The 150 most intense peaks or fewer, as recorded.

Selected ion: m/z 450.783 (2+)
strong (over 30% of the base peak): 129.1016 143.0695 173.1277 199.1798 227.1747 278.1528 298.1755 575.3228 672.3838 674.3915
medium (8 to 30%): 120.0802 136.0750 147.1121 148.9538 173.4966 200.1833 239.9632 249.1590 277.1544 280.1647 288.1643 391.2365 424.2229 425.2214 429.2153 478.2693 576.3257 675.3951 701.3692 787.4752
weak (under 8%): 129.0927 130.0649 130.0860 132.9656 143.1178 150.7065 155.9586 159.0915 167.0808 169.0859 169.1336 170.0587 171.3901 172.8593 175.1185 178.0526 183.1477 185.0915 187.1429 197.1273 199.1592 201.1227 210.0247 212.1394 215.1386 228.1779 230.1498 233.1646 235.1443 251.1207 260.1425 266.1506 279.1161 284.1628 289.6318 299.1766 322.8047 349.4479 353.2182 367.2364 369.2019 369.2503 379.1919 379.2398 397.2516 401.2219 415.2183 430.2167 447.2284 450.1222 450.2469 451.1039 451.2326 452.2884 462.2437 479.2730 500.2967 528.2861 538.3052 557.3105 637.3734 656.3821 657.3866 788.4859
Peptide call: LLVPSLMK 99%
Modified residues: none | Monoisotopic mass: 899.5514 Da | Bonds covered: 7 of 7 | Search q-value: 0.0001 | Neutral mass: 899.551 Da | Order not fixed by the main ion series: none
Peaks accounted for:
| m/z | ion |
|---|---|
| 147.1121 | y1 |
| 278.1528 | y2 |
| 391.2365 | y3 |
| 478.2693 | y4 |
| 575.3228 | y5 |
| 288.1643 | y5(2+) |
| 674.3915 | y6 |
| 787.4752 | y7 |
| 227.1747 | b2 |
| 129.1016 | y1-H2O |
| 130.0860 | y1-NH3 |
| 260.1425 | y2-H2O |
| 557.3105 | y5-H2O |
| 656.3821 | y6-H2O |
| 199.1798 | a2 |
| 167.0808 | internal PS-H2O |
| 169.1336 | internal VP-CO |
| 173.1277 | internal SL-CO |
| 185.0915 | internal PS |
| 197.1273 | internal VP |
| 201.1227 | internal SL |
| 266.1506 | internal VPS-H2O |
| 280.1647 | internal PSL-H2O |
| 284.1628 | internal VPS |
| 298.1755 | internal PSL |
| 429.2153 | internal PSLM |
| 200.1833 | a2 isotope |
| 228.1779 | b2 isotope |
| 299.1766 | internal PSL isotope |
| 430.2167 | internal PSLM isotope |
| 479.2730 | y4 isotope |
| 576.3257 | y5 isotope |
| 657.3866 | y6-H2O isotope |
| 675.3951 | y6 isotope |

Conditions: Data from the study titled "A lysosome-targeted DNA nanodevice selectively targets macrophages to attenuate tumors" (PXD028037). Sample species: Mus musculus. Protease used: trypsin. Precursors were fragmented using HCD; instrument: Orbitrap Fusion Lumos.